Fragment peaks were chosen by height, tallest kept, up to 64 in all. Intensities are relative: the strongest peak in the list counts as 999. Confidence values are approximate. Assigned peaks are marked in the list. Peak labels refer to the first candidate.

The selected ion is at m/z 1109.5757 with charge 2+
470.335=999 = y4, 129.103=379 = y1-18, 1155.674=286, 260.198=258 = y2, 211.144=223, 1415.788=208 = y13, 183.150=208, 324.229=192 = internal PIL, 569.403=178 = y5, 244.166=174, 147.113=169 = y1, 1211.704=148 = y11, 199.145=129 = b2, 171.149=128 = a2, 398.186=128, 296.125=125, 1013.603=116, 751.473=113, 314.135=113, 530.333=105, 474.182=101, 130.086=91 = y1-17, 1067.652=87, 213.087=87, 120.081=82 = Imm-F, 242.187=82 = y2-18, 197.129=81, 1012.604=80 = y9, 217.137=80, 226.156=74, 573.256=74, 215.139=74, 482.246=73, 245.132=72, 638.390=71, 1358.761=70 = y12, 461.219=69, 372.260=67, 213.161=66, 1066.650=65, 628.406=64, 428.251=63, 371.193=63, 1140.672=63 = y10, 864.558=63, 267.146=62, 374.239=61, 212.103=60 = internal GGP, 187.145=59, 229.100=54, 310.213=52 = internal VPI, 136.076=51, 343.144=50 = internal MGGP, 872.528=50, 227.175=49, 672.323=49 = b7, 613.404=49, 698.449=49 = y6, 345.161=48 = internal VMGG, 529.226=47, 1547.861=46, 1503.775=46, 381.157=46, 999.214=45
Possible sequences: {"VVMGGPMMGFAQSNLEVPILK": 0.99}
Modifications: none | Formula: C99H164N24O27S3 | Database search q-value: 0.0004 | Measured neutral mass: 2217.137 Da | Stretches of unproven order: M3-M7, S13-L15, P18-I19

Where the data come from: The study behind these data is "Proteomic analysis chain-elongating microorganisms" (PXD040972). Sample details: organism: Clostridium kluyveri-dominated enrichment culture; material: cell pellet; medium: mineral medium. Enzyme: trypsin. Fragmentation was carried out by HCD, with Q Exactive as the instrument.